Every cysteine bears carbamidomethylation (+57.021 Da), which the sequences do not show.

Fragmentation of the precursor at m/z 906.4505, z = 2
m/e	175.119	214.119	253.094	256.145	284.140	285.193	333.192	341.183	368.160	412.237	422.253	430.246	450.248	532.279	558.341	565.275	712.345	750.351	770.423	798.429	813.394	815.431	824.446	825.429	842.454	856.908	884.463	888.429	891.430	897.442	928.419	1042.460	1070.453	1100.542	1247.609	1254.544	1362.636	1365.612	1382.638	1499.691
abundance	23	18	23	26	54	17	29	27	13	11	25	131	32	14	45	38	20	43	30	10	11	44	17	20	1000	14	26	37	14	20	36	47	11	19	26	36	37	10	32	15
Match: VGGVHDFTDNPDKPWK
P(correct): 0.90
Chemical formula: C82H118N22O25
Monoisotopic mass: 1810.8638 Da
Precursor error: +12.5 ppm
Explained intensity: 37%
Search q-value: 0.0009
What each peak is: b3 214.12, y2 333.19, int PDK 341.18, y3-H2O 412.24, a5 422.25, y3 430.25, b5 450.25, y4 558.34, b6 565.28, b7 712.35, y12(2+) 750.35, y6 770.42, b8 813.39, y15(2+) 856.91, y7 884.46, precursor-H2O(2+) 897.44, b9 928.42, b10 1042.46, y9 1100.54, y10 1247.61, b12 1254.54, y11 1362.64, b13-NH3 1365.61, b13 1382.64, y12 1499.69

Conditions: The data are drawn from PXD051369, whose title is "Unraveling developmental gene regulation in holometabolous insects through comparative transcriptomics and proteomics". Organism(s): Bombyx mori. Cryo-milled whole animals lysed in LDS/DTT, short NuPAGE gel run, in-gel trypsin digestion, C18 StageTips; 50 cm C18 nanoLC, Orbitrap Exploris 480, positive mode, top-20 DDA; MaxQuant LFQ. Experimental condition: material: whole animal; time: pupa, day 3 post-pupation; stage: pupa. The proteins had been digested by trypsin. The fragmentation method was HCD, and the measurements were made on Orbitrap Exploris 480.